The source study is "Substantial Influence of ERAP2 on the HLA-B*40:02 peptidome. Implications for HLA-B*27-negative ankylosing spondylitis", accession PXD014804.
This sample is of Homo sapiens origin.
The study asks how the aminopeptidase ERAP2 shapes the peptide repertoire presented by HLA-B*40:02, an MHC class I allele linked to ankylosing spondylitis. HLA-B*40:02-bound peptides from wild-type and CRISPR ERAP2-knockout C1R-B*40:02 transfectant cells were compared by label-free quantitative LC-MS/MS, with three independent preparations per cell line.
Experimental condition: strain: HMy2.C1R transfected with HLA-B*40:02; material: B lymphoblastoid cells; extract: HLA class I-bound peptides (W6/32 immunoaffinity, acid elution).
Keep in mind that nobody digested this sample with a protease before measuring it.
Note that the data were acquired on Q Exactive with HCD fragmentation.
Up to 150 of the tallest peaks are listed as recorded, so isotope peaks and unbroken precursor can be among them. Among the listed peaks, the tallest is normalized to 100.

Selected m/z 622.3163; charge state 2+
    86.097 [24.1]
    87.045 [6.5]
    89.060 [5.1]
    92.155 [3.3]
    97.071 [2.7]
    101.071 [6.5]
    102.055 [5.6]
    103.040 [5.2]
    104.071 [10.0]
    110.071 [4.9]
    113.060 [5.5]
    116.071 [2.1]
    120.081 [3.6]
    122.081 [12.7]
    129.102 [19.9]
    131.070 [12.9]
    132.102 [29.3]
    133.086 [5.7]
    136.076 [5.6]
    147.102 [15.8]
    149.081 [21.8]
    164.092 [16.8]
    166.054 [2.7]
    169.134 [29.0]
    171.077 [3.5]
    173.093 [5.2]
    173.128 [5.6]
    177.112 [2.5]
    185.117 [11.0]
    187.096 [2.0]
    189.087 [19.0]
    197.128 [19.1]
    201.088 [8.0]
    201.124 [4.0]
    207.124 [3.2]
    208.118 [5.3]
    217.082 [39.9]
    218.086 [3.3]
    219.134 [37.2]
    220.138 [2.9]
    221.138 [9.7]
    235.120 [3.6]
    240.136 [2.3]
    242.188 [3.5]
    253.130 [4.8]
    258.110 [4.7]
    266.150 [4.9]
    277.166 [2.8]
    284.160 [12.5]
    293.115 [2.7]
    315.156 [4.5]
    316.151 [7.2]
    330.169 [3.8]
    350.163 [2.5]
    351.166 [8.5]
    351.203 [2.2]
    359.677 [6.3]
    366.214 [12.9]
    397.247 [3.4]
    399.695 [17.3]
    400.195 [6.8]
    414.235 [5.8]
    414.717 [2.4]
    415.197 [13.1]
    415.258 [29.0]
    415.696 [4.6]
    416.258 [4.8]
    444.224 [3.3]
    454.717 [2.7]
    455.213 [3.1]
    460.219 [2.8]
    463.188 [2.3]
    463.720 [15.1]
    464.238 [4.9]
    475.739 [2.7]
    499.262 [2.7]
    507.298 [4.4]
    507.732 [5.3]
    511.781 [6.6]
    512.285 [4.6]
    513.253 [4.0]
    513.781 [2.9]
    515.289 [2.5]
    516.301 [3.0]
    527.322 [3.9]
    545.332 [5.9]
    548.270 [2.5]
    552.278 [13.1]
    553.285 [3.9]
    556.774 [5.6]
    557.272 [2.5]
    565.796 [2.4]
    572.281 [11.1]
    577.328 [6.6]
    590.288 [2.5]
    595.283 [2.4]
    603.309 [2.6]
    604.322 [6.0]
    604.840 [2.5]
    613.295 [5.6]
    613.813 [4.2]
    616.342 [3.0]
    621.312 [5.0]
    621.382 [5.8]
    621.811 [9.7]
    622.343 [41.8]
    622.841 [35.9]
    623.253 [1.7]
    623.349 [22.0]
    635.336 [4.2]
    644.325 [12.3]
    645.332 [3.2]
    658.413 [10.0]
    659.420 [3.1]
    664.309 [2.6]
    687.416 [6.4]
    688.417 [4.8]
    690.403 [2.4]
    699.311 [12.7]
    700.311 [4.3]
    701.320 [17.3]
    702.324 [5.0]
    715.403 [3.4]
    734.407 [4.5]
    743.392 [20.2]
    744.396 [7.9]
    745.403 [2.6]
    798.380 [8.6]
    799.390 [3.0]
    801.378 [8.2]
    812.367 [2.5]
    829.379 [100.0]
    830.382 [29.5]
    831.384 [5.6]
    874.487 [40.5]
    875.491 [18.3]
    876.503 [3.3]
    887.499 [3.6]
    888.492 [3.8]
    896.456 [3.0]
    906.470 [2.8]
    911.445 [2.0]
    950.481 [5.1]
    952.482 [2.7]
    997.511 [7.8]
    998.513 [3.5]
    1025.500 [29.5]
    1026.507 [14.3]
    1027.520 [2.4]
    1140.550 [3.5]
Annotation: 132.102 y(1) +L, 219.134 y(2) +S, 415.258 y(4) +PV, 444.224 b(4), 572.281 b(5) +Q, 701.320 b(6) +E, 351.166 b(6) 2+, 829.379 b(7) +Q, 415.197 b(7) 2+, 463.720 b(8) 2+ +P, 1025.500 b(9) +V, 513.253 b(9) 2+, 556.774 b(10) 2+ +S, 201.124 y(2)-H2O, 397.247 y(4)-H2O, 812.367 b(7)-NH3, 454.717 b(8)-H2O 2+, 455.213 b(8)-NH3 2+, 997.511 a(9), 613.813 parent-NH3 2+, 266.150 internal PVS-H2O, 284.160 internal PVS, 86.097 L/I immonium, 101.071 Q immonium, 102.055 E immonium, 220.138 y(2) isotope, 415.696 b(7) 2+ isotope, 416.258 y(4) isotope, 557.272 b(10) 2+ isotope, 702.324 b(6) isotope, 830.382 b(7) isotope, 831.384 b(7) 2nd isotope, 998.513 a(9) isotope, 1026.507 b(9) isotope, 1027.520 b(9) 2nd isotope
Assignment: REASQEQPVSL (99%)
Elemental formula: C51H86N16O20
Monoisotopic mass: 1242.6204 Da
Residues whose order the peaks leave open: R1-S4